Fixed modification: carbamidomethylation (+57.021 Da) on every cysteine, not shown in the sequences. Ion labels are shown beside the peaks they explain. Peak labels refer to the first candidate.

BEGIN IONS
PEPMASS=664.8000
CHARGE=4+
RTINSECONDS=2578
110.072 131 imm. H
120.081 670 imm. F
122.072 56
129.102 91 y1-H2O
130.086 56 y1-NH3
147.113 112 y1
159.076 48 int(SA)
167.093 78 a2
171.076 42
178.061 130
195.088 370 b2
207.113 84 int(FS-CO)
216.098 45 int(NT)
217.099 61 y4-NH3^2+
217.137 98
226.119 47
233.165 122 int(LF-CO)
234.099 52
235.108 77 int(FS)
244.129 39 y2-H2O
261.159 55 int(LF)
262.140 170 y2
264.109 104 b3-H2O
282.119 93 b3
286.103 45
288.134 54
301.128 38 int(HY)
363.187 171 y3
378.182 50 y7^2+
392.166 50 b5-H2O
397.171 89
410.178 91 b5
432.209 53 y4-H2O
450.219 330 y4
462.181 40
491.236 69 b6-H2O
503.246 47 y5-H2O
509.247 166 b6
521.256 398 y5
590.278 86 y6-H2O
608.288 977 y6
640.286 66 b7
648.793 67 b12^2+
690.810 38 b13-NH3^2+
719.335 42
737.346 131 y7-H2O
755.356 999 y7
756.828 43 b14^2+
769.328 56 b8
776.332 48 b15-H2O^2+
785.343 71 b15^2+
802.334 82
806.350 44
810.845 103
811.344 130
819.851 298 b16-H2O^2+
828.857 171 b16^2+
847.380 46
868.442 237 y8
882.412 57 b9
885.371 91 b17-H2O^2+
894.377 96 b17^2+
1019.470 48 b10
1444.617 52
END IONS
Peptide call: GHSGAVMELHYNTDGSMLFSASTDK at M+1
Certainty: probable
Intensity explained: 87% | Source protein: U5 small nuclear ribonucleoprotein 40 kDa protein (SNRNP40, Q96DI7) | Residues: 107-131 | Taxon: Homo sapiens

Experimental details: Source organism: Homo sapiens. Proteolytic enzyme: trypsin. Fragmentation: HCD.